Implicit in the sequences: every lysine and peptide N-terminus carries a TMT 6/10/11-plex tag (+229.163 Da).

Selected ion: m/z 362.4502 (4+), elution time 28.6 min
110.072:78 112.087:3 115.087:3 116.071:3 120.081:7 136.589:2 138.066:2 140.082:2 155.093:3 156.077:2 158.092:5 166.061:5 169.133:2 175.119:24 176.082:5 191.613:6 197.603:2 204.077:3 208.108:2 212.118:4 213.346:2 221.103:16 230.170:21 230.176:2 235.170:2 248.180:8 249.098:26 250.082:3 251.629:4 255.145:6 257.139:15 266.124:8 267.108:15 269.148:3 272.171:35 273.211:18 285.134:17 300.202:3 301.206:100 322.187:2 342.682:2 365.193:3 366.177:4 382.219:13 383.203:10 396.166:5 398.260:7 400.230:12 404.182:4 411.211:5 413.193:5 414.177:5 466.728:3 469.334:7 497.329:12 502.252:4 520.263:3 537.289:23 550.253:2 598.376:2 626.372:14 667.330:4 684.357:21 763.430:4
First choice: APVEHFHQPR [99%]
Molecular formula: C63[13C]4H100N19[15N]O16; Mass error: -0.9 ppm; Bonds covered: 9 of 9; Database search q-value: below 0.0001; Protein: Alpha-2-macroglobulin (A2M, F6RI47); Protein positions: 1194-1203; Measured neutral mass: 1445.772 Da; Order not shown by the fragments: none
Explained peaks:
110.072 78 imm. H
112.087 3 imm. R-NH3
115.087 3 unassigned
116.071 3 unassigned
120.081 7 imm. F
136.589 2 y2²⁺
138.066 2 unassigned
140.082 2 unassigned
155.093 3 unassigned
156.077 2 unassigned
158.092 5 y1-NH3
166.061 5 unassigned
169.133 2 unassigned
175.119 24 y1
176.082 5 unassigned
191.613 6 unassigned
197.603 2 unassigned
204.077 3 unassigned
208.108 2 unassigned
212.118 4 unassigned
213.346 2 unassigned
221.103 16 unassigned
230.170 21 whole tag
230.176 2 unassigned
235.170 2 unassigned
248.180 8 unassigned
249.098 26 internal-EH-H2O
250.082 3 unassigned
251.629 4 unassigned
255.145 6 y2-NH3
257.139 15 internal-HF-CO
266.124 8 internal-HQ
267.108 15 internal-EH
269.148 3 y4²⁺
272.171 35 y2
273.211 18 a1
285.134 17 internal-HF
300.202 3 unassigned
301.206 100 b1
322.187 2 unassigned
342.682 2 y5²⁺
365.193 3 unassigned
366.177 4 internal-VEH
382.219 13 b5²⁺
383.203 10 y3-NH3
396.166 5 internal-EHF-H2O
398.260 7 b2
400.230 12 y3
404.182 4 unassigned
411.211 5 y6²⁺
413.193 5 internal-FHQ
414.177 5 internal-EHF
466.728 3 y7-H2O²⁺
469.334 7 a3
497.329 12 b3
502.252 4 unassigned
520.263 3 y4-NH3
537.289 23 y4
550.253 2 internal-HFHQ
598.376 2 a4
626.372 14 b4
667.330 4 y5-NH3
684.357 21 y5
763.430 4 b5

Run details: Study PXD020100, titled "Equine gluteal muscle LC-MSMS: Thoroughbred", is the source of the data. Sampled organism(s): Equus caballus. The study asks which muscle proteins and pathways underlie susceptibility to recurrent exertional rhabdomyolysis in Thoroughbred racehorses. Gluteus medius biopsies from race-trained mares taken after exercise were compared between healthy controls and RER-susceptible horses (between episodes) by TMT-labelled quantitative proteomics; dantrolene-treated susceptible horses were studied by RNA-seq. The single deposited run is a merged TMT11 multiplex containing all samples. Recorded for this sample: strain: Thoroughbred; material: gluteus medius muscle; mixed groups: 5 RER-susceptible and 5 control horses in one TMT11 multiplex. Enzyme: trypsin. Tandem mass spectra were obtained on Q Exactive HF.